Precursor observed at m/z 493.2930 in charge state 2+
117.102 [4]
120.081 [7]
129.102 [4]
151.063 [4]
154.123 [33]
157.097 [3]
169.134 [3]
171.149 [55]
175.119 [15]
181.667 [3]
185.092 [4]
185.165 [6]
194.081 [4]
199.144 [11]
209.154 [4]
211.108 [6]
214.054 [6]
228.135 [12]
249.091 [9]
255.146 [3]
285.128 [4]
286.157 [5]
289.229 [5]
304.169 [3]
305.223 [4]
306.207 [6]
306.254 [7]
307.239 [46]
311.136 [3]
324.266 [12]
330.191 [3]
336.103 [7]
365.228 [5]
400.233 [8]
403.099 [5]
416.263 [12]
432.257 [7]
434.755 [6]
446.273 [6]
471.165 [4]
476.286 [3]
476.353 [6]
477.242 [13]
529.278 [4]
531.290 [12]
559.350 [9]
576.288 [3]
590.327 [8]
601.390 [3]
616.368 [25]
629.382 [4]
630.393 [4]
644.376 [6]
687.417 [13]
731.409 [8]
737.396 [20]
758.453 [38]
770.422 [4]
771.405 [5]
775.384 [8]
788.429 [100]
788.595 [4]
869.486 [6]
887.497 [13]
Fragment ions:
175.12: y1
446.27: y4
630.39: y6
687.42: y7
758.45: y8
228.14: b2
869.49: y9-NH3
434.76: y9-H2O^2
211.11: b2-NH3
Top candidate: VQAGAISALR (very high, 99%)
Modifications: none
Molecular formula: C42H76N14O13
Theoretical neutral mass: 984.5716 Da
Backbone bonds with an ion: 5 of 9
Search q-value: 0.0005
Organism: Mycobacterium tuberculosis
Stretches of unproven order: V1-Q2, A5-I6, S7-L9
Another precursor seems to contribute: VVGSLDLQR, 2+, precursor 493.79. Ions: b2 199.14, y3 416.26, y4 531.29, y5 644.38, y6 731.41, y7 788.43, y8 887.50

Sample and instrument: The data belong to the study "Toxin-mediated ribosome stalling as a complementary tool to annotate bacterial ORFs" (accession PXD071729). Sample source (organism): Mycobacterium tuberculosis H37Rv. The digesting enzyme was trypsin. The instrument in this experiment was Orbitrap Eclipse.